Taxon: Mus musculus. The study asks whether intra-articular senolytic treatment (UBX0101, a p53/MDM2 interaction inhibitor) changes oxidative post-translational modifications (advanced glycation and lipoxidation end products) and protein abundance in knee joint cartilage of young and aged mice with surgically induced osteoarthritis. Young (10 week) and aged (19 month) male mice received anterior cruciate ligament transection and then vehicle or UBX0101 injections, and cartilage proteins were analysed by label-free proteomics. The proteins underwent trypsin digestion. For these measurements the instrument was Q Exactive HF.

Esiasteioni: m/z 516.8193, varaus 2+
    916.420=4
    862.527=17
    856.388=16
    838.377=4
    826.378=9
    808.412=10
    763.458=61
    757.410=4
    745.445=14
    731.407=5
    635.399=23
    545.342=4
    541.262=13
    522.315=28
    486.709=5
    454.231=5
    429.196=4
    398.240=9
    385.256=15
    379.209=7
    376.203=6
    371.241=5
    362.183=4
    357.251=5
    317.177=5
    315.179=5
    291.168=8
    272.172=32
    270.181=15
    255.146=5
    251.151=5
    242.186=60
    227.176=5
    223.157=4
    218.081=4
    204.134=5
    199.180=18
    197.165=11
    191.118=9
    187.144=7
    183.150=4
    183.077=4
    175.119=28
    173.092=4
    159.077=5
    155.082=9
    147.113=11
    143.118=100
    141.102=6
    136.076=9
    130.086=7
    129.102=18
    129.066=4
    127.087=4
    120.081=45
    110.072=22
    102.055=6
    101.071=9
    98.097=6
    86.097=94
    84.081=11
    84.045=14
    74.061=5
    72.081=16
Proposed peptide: [+57.0215]-LVQIHIPR
Certainty: fairly confident, 85%
Lower-ranked matches: another sequence or form (doubtful, 15%)
Mods: carbamidomethylation on the N-terminus
Precursor mass error: +0.0 ppm
Organism: Mus musculus
Precursor neutral mass: 1031.624 Da
Residues whose order the peaks leave open: none
Interpreted peaks: 143.118 = a1, 86.097 = L/I immonium, 763.458 = y6, 242.186 = a2, 272.172 = y2, 175.119 = y1, 522.315 = y4, 635.399 = y5, 110.072 = H immonium, 862.527 = y7, 72.081 = V immonium, 385.256 = y3, 270.181 = b2, 84.045 = Q-NH3 immonium, 101.071 = Q immonium, 398.240 = b3, 379.209 = internal QIH, 251.151 = internal IH, 255.146 = y2-NH3, 223.157 = internal IH-CO